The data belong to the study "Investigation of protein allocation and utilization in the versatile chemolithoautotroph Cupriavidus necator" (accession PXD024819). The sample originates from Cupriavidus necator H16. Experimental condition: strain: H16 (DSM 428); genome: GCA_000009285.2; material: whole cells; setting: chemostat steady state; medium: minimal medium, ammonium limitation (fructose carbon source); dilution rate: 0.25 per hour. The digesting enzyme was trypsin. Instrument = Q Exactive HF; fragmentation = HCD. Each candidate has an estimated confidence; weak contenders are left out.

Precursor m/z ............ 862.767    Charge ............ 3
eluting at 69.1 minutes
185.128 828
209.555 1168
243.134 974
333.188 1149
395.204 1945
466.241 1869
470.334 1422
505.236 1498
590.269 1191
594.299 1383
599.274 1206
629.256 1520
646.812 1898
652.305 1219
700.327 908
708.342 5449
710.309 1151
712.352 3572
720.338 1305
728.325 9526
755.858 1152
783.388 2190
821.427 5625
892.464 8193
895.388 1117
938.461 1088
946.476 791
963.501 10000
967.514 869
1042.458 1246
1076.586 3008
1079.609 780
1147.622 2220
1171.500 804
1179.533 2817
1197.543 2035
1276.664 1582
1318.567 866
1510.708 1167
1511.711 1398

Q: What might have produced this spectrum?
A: TPDEWVPIDGSLEAIAALNQAGYR
Chance of being right: 98%

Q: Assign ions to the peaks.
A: [(395.204, "y3"), (466.241, "y4"), (594.299, "y5"), (708.342, "y6"), (821.427, "y7"), (892.464, "y8"), (963.501, "y9"), (1076.586, "y10"), (1147.622, "y11"), (1276.664, "y12"), (629.256, "b5"), (728.325, "b6"), (938.461, "b8"), (1197.543, "b11"), (1510.708, "b14"), (946.476, "y9-NH3"), (710.309, "b6-H2O"), (1179.533, "b11-H2O"), (700.327, "a6"), (185.128, "int AI"), (243.134, "int LE"), (1511.711, "b14+i")]